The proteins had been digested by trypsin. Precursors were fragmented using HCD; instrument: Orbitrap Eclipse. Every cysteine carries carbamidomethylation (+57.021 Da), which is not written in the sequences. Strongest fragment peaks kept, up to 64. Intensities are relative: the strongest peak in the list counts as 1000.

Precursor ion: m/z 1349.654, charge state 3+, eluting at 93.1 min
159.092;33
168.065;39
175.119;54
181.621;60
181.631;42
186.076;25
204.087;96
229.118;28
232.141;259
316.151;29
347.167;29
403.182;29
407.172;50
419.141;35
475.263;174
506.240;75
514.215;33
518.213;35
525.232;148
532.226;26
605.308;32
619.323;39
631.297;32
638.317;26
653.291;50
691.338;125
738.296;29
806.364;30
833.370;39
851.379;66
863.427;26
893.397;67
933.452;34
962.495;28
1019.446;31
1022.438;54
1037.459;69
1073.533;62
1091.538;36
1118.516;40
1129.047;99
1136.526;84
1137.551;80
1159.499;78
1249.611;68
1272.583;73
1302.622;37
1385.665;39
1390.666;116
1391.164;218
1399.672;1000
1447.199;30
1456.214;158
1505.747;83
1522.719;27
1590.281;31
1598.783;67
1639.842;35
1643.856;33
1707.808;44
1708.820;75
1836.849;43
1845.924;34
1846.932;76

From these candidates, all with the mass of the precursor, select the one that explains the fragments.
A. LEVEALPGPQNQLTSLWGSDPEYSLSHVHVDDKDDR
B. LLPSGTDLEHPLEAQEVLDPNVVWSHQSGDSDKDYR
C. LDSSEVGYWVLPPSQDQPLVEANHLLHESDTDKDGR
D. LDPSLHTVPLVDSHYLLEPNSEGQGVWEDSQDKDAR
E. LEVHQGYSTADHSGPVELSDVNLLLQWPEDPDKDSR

LDSSEVGYWVLPPSQDQPLVEANHLLHESDTDKDGR, labeled C.

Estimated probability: 99%
Ion assignments:
ion	m/z
y25²⁺	1399.672
y2	232.141
y25-NH3²⁺	1391.164
y4	475.263
y26²⁺	1456.214
internal-PPSQD	525.232
y6	691.338
y25-H2O²⁺	1390.666
y20-NH3²⁺	1129.047
b10	1136.526
y27²⁺	1505.747
y20²⁺	1137.551
y10	1159.499
internal-VGYW	506.240
y30²⁺	1708.820
y11	1272.583
b9	1037.459
b11	1249.611
y28²⁺	1598.783
y8	893.397
b8	851.379
y19²⁺	1073.533
y1	175.119
y9	1022.438
internal-PPSQDQ	653.291
internal-GYW	407.172
y15	1707.808
y16	1836.849
b10-H2O	1118.516
y12	1385.665
b8-H2O	833.370
y23²⁺	1302.622
internal-DSSE	419.141
imm(W)	159.092
b5-H2O	514.215
b6	631.297
b9-H2O	1019.446
y28-NH3²⁺	1590.281
y7	806.364
y26-H2O²⁺	1447.199
y3	347.167
b3	316.151
b4	403.182
b2	229.118
y13	1522.719
b5	532.226